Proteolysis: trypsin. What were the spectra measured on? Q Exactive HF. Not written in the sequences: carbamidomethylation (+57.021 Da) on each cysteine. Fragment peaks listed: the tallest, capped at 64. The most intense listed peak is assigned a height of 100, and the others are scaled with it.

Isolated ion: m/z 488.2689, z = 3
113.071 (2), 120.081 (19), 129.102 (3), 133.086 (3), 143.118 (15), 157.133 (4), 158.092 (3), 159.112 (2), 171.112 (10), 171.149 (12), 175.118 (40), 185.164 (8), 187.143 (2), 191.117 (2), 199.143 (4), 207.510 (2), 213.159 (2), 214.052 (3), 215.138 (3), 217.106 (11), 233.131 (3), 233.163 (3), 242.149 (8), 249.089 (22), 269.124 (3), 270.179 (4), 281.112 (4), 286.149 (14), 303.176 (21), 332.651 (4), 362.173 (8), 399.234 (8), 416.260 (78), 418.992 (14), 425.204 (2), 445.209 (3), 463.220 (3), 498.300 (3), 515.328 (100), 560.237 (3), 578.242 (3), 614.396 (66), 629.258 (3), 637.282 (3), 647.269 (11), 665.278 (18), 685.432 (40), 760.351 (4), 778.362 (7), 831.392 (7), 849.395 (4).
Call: TM[+15.9949]ITDSLAVVLQR (0.99)
Modifications: oxidation on M2
Formula: C62H111N17O21S
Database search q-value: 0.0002
Source protein: Beta-galactosidase (lacZ, P00722)
Location: 2-14
Organism: Escherichia coli
Precursor neutral mass: 1461.785 Da
Order taken from the database: T1-M2
Matched peaks:
143.118,int(AV-CO)
158.092,y1-NH3
171.112,int(AV)
171.149,int(VV-CO)
175.118,y1
185.164,int(VL-CO)
187.143,int(IT-CO)
199.143,int(VV)
213.159,int(VL)
215.138,int(IT)
242.149,int(LQ)
249.089,b2
270.179,int(AVV)
286.149,y2-NH3
303.176,y2
362.173,b3
399.234,y3-NH3
416.260,y3
445.209,b4-H2O
463.220,b4
498.300,y4-NH3
515.328,y4
560.237,b5-H2O
578.242,b5
614.396,y5
637.282,a6
647.269,b6-H2O
665.278,b6
685.432,y6
760.351,b7-H2O
778.362,b7
831.392,b8-H2O
849.395,b8